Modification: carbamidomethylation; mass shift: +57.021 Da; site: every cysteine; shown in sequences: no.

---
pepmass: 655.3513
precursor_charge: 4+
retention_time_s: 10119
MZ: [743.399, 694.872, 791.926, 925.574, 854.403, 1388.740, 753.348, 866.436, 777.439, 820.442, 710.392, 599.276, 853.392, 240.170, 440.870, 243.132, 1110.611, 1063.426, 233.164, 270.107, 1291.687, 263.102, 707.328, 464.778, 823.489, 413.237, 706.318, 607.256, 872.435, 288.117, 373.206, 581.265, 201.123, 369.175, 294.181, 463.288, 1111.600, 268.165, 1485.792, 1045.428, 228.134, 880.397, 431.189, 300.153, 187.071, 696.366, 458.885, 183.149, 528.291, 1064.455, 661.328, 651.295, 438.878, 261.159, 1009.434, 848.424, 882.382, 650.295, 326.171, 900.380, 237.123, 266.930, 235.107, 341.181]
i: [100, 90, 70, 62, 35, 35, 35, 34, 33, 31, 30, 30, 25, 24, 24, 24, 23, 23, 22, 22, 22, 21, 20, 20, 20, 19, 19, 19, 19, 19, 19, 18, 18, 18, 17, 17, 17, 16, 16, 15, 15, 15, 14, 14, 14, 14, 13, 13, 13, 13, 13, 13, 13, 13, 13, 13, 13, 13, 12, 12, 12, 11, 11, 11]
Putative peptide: QSTNPAPGILGPPPPSFHLGGPAVGPR
How sure: 0.90
Modifications: none; Elemental formula: C119H184N34O33; Backbone bonds with an ion: 10 of 26; Protein match: Matrin-3 (MATR3, P43243); Protein's organism: Homo sapiens; Neutral mass: 2617.376 Da
Annotated peaks: int. LGG at 228.134 | int. PGI at 268.165 | b4 at 431.189 | y16³⁺ at 528.291 | b6-H2O at 581.265 | b6 at 599.276 | y14²⁺ at 694.872 | y8 at 710.392 | y15²⁺ at 743.399 | b8 at 753.348 | y16²⁺ at 791.926 | y17²⁺ at 820.442 | b9-H2O at 848.424 | b9 at 866.436 | y13 at 1291.687 | y14 at 1388.740 | y15 at 1485.792

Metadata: Organism(s): Homo sapiens. Experimental condition: strain: K562; treatment: none (nuclear proteome); extract: nuclear extract, FASP digest; method: label-free, UPS2 spike-in. Fragmentation used: HCD.